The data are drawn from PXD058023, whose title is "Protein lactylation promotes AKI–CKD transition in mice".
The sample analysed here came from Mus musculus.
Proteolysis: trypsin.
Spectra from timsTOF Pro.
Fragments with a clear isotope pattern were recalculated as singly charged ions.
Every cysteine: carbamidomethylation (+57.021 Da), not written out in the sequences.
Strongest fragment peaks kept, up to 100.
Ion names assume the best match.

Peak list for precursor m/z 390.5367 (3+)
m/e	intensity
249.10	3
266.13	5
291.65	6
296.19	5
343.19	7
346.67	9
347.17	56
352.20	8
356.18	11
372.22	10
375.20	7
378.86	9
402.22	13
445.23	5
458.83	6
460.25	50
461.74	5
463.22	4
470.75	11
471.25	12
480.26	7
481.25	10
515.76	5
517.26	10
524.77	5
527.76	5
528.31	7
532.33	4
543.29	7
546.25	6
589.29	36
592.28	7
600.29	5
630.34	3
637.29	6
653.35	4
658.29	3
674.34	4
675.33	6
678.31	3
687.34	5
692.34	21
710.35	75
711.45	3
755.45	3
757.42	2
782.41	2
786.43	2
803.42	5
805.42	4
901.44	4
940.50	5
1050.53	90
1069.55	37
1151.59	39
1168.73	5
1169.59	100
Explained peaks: 347.17 -> y(3) +GDR, 460.25 -> y(4) +L, 589.29 -> y(5) +E, 803.42 -> y(6) +K[hydroxyisobutyryl], 402.22 -> y(6)++, 940.50 -> y(7) +H, 470.75 -> y(7)++, 710.35 -> b(5), 461.74 -> y(7)-H2O++, 1050.53 -> y(8)-H2O, 692.34 -> b(5)-H2O, 346.67 -> b(5)-H2O++, 805.42 -> b(6)-H2O, 1169.59 -> precursor, 352.20 -> int. HK[hydroxyisobutyryl], 480.26 -> int. QHK[hydroxyisobutyryl], 471.25 -> y(7)++ isotope
Putative peptide: TQHK[hydroxyisobutyryl]ELGDR (confidence 0.90)
Matched intensity: 65% | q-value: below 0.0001 | Species: Mus musculus | Precursor neutral mass: 1168.588 Da